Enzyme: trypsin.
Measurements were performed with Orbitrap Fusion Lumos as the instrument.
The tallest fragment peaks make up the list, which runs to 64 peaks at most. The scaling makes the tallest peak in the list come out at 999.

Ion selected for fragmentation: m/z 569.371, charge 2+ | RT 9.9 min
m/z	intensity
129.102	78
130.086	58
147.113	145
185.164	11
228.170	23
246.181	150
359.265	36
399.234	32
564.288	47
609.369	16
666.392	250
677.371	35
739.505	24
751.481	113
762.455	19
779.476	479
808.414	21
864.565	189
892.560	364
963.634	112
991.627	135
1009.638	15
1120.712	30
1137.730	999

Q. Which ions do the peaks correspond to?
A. 147.11 = y1, 246.18 = y2, 359.27 = y3, 739.51 = y7, 399.23 = b3, 609.37 = b5, 666.39 = b6, 779.48 = b7, 892.56 = b8, 991.63 = b9, 129.10 = y1-H2O, 130.09 = y1-NH3, 228.17 = y2-H2O, 762.46 = b7-NH3, 751.48 = a7, 864.57 = a8, 963.63 = a9, 1137.73 = p

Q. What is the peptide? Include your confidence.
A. RLEPLGIIVK
Certainty: high
Alternatives: nothing close